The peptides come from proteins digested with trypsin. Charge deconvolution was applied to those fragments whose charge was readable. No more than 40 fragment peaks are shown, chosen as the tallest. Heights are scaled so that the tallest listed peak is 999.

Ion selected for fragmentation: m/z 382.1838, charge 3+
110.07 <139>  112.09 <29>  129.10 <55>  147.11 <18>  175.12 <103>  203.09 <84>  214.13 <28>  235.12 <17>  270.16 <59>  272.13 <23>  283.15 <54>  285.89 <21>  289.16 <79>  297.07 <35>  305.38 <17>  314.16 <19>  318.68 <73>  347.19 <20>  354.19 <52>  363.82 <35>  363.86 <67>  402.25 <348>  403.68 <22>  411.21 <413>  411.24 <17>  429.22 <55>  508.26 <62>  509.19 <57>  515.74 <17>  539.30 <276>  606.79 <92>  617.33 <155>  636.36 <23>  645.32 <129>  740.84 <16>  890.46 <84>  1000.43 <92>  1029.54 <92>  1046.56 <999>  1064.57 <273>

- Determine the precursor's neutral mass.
  Take the m/z, subtract 1.00728, multiply what remains by 3, and you get 1143.530 Da.

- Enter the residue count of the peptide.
  The peptide has 10 residues.

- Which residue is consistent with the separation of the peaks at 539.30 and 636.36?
  A difference of 97.06 is observed; it matches proline (P), residue mass 97.05.

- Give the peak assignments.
  110.07  imm H
112.09  imm R-NH3
175.12  y1
214.13  b2
235.12  internal PH
270.16  y4^2+
272.13  y2-NH3
283.15  b3-H3PO4
289.16  y2
318.68  y5^2+
347.19  y6^2+
354.19  b4-H3PO4
402.25  y3
411.21  b5-H3PO4
508.26  b6-H3PO4
509.19  b5
539.30  y4
636.36  y5
645.32  b7-H3PO4
890.46  y9-H3PO4

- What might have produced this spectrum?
  RGS[+79.9663]AGPHLNR [high]

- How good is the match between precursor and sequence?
  Theoretical m/z = 382.1839, thus error = -0.2 ppm.